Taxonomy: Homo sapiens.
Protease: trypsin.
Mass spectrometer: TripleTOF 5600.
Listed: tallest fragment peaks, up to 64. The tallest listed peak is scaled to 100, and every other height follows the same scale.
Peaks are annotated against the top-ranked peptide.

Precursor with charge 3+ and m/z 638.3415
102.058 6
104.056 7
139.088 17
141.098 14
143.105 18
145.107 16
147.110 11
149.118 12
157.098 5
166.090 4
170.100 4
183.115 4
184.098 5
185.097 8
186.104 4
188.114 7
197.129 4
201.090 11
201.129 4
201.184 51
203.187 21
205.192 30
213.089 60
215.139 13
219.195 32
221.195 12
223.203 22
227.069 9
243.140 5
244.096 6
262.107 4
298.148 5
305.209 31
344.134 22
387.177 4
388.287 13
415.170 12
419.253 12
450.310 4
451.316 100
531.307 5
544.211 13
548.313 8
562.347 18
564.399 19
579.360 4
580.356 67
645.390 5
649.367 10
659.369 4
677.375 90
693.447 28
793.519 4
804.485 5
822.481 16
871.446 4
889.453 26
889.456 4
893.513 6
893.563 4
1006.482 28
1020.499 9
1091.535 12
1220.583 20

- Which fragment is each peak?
  y1: 451.316
y2: 580.356
y3: 693.447
y4: 822.481
y5: 893.513
b3: 677.375
b5: 889.456
b6: 1020.499
b7: 1091.535
b8: 1220.583
y2-H2O: 562.347
y4-H2O: 804.485
b2-H2O: 227.069
b3-H2O: 659.369
b5-H2O: 871.446
DK(itraq8)P internal: 645.390
immonium M: 104.056

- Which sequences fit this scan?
  (ac)-SDK(itraq8)PDMAEIEK(itraq8)
Estimated confidence: firm

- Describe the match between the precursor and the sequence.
  m/z (calc) = 638.3430; error = -2.4 ppm.

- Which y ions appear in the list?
  y1, y2, y3, y4 and y5.

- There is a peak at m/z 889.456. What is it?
  At m/z 889.456: b5, corresponding to the first 5 residues (SDKPD), charge 1+.

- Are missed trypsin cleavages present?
  None present.